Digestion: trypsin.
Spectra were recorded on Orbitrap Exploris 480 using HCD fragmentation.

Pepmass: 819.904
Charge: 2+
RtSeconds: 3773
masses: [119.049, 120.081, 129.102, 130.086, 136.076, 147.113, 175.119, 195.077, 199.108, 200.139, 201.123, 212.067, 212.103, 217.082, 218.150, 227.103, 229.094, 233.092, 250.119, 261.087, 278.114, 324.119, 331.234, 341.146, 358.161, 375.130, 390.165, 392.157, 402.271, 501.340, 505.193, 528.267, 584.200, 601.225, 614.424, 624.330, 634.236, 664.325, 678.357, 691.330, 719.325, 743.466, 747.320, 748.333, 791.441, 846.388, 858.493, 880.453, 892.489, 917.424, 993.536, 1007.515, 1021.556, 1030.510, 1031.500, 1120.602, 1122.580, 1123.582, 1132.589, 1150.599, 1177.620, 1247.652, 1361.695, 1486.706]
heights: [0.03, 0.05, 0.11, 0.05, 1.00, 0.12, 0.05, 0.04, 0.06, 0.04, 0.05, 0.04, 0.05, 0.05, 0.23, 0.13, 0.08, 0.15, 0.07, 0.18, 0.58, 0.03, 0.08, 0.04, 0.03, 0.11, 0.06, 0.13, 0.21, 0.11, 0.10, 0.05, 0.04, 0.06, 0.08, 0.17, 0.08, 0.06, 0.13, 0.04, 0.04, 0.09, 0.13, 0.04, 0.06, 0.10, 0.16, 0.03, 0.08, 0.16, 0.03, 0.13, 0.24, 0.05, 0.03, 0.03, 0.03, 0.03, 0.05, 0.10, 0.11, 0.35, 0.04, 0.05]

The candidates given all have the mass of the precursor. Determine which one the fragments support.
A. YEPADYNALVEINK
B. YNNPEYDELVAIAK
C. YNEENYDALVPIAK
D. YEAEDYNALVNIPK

B
The b and y ion matches total 2 for A, 15 for B, 5 for C and 1 for D.

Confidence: 99%
Annotation: {"y1": 147.113, "y2": 218.150, "y3": 331.234, "y4": 402.271, "y5": 501.340, "y6": 614.424, "y7": 743.466, "y8": 858.493, "y9": 1021.556, "y10": 1150.599, "y11": 1247.652, "y11^2": 624.330, "y12": 1361.695, "b2": 278.114, "b3": 392.157, "y1-H2O": 129.102, "y1-NH3": 130.086, "y2-H2O": 200.139, "y2-NH3": 201.123, "y10-H2O": 1132.589, "b2-NH3": 261.087, "b3-NH3": 375.130, "b5-NH3": 601.225, "a2": 250.119, "internal-PE-CO": 199.108, "internal-NP": 212.103, "internal-PE": 227.103, "internal-NN": 229.094, "internal-NPE": 341.146, "internal-DEL": 358.161, "internal-PEY": 390.165, "internal-PEYD": 505.193, "internal-PEYDE": 634.236, "internal-PEYDEL": 747.320, "immonium Y": 136.076}